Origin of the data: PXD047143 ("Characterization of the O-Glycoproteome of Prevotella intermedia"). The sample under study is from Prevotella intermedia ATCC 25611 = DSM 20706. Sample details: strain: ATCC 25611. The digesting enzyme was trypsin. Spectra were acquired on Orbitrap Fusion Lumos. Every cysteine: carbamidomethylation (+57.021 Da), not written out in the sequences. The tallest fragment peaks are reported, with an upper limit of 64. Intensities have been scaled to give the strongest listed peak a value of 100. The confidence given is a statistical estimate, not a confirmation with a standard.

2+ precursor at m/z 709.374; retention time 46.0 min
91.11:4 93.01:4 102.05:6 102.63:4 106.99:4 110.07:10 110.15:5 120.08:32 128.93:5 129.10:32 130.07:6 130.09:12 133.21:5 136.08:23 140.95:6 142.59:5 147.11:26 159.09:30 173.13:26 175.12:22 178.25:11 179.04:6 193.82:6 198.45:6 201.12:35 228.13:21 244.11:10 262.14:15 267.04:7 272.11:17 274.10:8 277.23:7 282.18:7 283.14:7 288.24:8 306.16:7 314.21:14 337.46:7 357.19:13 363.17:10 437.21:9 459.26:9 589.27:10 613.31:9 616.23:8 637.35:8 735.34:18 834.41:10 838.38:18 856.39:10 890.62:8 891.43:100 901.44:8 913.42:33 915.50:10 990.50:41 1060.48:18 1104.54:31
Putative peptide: SLLNVGVEW[Dioxidation]VNR
Match confidence: 0.85
Other possibilities: -
PTMs: dioxidation on W9 | Chemical formula: C62H100N18O20 | Calculated mass: 1416.7361 Da | Cleavages seen: 7 of 11 | Observed mass: 1416.733 Da
Assigned peaks:
ion	m/z
immonium E	102.05
immonium W	159.09
a2	173.13
y1	175.12
b2	201.12
internal LN	228.13
b3	314.21
y7-H2O++	437.21
y4-NH3	589.27
y5	735.34
y6	834.41
y7	891.43
y8	990.50
y9	1104.54